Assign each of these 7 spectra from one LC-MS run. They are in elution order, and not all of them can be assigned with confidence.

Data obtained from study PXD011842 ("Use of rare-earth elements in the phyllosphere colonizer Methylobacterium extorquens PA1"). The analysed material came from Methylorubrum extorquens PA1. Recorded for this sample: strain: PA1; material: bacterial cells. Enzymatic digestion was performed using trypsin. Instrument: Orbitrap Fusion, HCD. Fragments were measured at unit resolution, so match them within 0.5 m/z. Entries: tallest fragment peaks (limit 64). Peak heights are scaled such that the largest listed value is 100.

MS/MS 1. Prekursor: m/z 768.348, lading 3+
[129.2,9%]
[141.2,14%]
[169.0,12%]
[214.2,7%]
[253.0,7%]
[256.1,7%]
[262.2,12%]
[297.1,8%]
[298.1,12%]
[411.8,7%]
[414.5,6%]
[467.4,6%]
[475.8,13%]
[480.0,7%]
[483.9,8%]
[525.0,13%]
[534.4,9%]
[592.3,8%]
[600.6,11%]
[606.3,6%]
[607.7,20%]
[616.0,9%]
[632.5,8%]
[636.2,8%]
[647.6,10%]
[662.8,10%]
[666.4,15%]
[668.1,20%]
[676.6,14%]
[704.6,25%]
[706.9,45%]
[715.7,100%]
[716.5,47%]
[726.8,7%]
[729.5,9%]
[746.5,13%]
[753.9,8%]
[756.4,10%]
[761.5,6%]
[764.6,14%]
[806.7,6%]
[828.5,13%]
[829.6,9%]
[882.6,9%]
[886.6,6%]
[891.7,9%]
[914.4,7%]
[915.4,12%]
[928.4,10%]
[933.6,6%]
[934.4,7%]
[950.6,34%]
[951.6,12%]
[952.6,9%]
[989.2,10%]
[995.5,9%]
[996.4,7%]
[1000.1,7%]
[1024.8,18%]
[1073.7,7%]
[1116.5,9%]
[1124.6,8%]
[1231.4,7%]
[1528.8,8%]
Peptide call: GTPASC[+57.0215]TTPAEN[+0.9840]GMVVHTQTDK
Match confidence: 25%
Next best: none close
Ions assigned: 715.7 y13 2+ or y20 3+, 706.9 y13-H2O 2+, 1024.8 y19 2+, 141.2 b2-H2O, 764.6 y14 2+, 828.5 y7, 262.2 y2, 989.2 y18 2+, 129.2 y1-H2O, 729.5 y6 or b15-H2O 2+, 616.0 y11 2+, 592.3 y5, 256.1 b3

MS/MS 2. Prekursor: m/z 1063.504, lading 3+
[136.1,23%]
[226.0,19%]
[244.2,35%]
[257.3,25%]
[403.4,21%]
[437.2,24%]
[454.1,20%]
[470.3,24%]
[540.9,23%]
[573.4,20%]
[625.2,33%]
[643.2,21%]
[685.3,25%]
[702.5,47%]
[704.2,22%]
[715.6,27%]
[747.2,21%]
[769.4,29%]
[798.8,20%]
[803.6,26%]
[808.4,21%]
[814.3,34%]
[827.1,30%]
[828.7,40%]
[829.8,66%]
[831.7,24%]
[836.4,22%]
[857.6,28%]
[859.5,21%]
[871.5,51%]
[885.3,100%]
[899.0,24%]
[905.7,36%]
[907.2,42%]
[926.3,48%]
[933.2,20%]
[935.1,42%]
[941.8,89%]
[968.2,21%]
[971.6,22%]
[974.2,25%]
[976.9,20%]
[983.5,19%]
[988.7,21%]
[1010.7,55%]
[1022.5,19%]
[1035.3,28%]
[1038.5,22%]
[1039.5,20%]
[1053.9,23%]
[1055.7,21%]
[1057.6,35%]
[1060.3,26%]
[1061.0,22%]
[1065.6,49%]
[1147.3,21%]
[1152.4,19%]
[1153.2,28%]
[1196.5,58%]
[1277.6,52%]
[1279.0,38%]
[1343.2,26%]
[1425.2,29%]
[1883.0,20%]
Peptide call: APTAYMYSTYVAPFAGQTSDEAYPSDKKK selected as M+1
Match confidence: 55%
Next best: APTAYMYSTYVAPFAGQ[+0.9840]TSDEAYPSDKKK - 5%
Ions assigned (top candidate): 885.3 b8, 1277.6 y23 2+, 1065.6 y9, 702.5 y6, 935.1 y17 2+, 1057.6 precursor-H2O 3+, 1153.2 b22-H2O 2+, 685.3 y6-NH3 or y12 2+, 257.3 y2-H2O, 136.1 imm. Y, 403.4 y3, 1152.4 y21 2+

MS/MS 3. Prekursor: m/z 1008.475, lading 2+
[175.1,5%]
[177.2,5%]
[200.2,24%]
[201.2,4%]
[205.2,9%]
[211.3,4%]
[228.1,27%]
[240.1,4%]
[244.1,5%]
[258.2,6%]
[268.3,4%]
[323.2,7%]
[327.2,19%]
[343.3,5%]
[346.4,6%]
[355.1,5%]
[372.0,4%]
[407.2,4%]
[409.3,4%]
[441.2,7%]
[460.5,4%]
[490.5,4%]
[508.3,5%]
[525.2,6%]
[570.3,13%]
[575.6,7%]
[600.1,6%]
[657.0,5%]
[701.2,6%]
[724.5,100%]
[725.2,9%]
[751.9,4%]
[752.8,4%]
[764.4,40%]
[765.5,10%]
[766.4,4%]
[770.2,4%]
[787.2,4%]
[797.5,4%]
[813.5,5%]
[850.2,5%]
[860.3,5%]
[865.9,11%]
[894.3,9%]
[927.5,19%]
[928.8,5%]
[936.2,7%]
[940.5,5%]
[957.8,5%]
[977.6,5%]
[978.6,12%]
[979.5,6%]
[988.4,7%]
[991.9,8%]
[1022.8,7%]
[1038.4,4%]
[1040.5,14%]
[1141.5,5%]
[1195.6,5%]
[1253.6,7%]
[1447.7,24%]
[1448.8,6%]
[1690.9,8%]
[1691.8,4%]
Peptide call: no reliable match

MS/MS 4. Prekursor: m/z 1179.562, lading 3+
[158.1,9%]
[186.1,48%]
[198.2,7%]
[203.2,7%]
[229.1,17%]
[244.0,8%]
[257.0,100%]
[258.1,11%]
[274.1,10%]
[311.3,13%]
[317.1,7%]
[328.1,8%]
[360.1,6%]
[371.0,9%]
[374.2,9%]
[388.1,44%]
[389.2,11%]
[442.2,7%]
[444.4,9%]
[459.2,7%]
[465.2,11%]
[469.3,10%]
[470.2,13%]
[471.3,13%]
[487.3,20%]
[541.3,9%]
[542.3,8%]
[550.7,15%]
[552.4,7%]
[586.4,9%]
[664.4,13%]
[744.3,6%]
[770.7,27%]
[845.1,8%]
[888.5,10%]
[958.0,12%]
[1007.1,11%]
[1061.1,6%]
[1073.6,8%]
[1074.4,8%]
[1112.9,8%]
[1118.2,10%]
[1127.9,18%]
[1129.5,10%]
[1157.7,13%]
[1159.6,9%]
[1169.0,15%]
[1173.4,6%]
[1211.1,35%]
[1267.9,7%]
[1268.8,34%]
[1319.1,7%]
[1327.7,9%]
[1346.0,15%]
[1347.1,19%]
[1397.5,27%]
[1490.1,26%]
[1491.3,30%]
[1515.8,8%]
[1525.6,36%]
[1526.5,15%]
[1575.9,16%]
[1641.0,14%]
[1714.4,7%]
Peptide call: no peptide assigned

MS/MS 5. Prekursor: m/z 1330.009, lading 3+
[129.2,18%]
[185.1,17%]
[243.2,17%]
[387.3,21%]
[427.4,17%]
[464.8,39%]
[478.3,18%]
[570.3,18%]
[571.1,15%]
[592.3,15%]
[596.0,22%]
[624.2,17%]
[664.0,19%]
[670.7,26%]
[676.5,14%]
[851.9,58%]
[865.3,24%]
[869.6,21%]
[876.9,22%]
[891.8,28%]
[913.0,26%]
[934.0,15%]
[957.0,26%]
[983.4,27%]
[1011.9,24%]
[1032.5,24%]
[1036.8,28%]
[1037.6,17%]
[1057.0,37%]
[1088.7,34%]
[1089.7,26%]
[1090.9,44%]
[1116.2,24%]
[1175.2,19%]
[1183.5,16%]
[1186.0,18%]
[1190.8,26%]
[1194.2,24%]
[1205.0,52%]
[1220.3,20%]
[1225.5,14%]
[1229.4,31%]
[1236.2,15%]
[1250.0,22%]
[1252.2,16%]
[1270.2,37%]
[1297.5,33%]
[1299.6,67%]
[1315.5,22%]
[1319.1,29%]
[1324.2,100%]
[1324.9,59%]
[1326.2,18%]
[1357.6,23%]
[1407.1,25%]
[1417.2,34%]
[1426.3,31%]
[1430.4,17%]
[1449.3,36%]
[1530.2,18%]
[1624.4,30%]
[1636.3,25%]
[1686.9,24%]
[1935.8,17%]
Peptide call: not identified

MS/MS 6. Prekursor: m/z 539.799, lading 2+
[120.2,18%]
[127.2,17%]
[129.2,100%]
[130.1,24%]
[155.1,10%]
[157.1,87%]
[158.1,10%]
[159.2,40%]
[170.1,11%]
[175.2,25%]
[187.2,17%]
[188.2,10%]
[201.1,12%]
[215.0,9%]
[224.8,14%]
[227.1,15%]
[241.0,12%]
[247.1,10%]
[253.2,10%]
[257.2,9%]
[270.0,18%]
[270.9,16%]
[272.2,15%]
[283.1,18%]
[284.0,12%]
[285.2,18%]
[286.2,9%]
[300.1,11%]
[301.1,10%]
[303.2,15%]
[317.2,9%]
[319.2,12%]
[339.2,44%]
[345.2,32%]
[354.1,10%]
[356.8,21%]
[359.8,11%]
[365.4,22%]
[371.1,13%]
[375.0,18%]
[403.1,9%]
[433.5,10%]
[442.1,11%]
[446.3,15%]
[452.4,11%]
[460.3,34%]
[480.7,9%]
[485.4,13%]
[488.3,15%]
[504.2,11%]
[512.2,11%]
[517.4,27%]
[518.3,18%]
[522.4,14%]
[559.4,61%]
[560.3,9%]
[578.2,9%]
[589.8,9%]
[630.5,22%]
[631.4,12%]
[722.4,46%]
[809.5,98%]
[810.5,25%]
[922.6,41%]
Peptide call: [+43.0058]-ILSYVDIGR
Match confidence: 90%
Next best: none close
Calculated mass: 1077.5819 Da
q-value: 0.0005
Taxon: Methylorubrum extorquens
Order taken from the database: I7-G8
Ions assigned: 129.2 a1, 809.5 y7, 157.1 b1, 559.4 y5, 722.4 y6, 339.2 b3-H2O, 922.6 y8, 460.3 y4, 345.2 y3, 810.5 y7 iso1, 175.2 y1, 560.3 y5 iso1

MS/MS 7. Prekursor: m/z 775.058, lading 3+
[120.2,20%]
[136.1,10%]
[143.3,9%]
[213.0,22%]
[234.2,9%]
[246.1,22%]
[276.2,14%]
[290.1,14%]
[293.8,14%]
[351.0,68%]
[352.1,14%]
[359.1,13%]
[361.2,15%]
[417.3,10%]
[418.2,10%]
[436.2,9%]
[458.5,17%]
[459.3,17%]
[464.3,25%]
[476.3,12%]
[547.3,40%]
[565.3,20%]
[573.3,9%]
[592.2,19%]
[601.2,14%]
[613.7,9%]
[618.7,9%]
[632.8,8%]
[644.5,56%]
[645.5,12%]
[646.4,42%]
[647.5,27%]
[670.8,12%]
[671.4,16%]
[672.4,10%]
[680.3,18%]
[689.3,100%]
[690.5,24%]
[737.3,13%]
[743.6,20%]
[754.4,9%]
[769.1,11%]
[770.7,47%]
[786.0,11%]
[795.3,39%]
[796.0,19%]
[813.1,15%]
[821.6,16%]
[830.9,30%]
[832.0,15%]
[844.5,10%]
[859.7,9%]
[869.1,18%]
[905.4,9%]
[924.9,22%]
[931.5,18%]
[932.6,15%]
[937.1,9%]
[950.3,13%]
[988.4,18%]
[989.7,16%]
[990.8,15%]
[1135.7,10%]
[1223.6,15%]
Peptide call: [+43.0058]-SYGLTVAPDPGSFGSTVADVLAR
Match confidence: 90%
Next best: none close
Calculated mass: 2322.1492 Da
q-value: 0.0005
Taxon: Methylorubrum extorquens
Order taken from the database: S1-G3, P8-D9, P10-S12, A22-R23
Ions assigned: 689.3 y14 2+, 351.0 b3, 644.5 y6, 646.4 b6-H2O, 547.3 b5-H2O, 795.3 y16 2+, 830.9 y17 2+, 464.3 b4, 246.1 y2, 565.3 b5, 120.2 imm. F, 743.6 y7, 988.4 y10, 931.5 y9, 458.5 y4, 276.2 b2-H2O, 352.1 b3 iso1, 359.1 y3, 645.5 y6 iso1, 769.1 precursor-H2O 3+, 844.5 y8, 136.1 imm. Y, 1135.7 y11, 573.3 y5